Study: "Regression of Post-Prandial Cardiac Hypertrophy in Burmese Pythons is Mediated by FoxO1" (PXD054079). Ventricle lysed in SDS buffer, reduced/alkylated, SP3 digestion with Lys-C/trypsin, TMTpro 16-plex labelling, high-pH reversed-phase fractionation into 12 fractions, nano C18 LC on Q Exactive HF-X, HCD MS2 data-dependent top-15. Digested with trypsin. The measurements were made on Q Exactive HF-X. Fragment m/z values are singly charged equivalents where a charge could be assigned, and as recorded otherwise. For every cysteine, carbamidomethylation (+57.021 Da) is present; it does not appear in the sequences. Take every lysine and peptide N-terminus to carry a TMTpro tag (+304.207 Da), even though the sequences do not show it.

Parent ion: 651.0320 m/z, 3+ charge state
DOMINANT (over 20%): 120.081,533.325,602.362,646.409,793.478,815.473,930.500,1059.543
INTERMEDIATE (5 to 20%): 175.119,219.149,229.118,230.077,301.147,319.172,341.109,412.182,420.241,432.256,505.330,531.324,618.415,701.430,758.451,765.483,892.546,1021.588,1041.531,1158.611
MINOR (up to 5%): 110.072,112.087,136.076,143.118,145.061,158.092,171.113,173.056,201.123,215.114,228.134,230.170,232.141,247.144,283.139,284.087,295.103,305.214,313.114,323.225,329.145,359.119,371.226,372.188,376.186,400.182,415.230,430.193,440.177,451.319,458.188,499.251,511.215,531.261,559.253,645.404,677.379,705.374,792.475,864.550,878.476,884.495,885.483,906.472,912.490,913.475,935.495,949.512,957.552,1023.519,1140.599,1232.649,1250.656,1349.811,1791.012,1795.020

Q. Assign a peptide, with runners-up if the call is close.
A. DLLFVEN[+0.9840]GGVAVLSGR
Conf.: 99%

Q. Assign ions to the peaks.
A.
112.09  imm. R-NH3
120.08  imm. F
143.12  internal VA-CO
145.06  internal SG
158.09  y1-NH3
171.11  internal VA
173.06  internal N[+0.9840]G
175.12  y1
201.12  internal LS
215.11  y2-NH3
219.15  internal FV-CO
228.13  internal GVA
229.12  internal VE
230.08  internal N[+0.9840]GG
232.14  y2
247.14  internal FV
305.21  cleaved tag
319.17  y3
329.15  internal N[+0.9840]GGV
359.12  internal EN[+0.9840]GG
371.23  internal AVLS
376.19  internal FVE
415.23  y4-NH3
420.24  b1
432.26  y4
505.33  a2
531.32  y5
533.33  b2
602.36  y6
618.42  a3
646.41  b3
701.43  y7
758.45  y8
765.48  a4
793.48  b4
815.47  y9
864.55  a5
892.55  b5
912.49  y10-H2O
913.48  y10-NH3
930.50  y10
1021.59  b6
1041.53  y11-H2O
1059.54  y11
1140.60  y12-H2O
1158.61  y12
1232.65  b9-H2O
1250.66  b9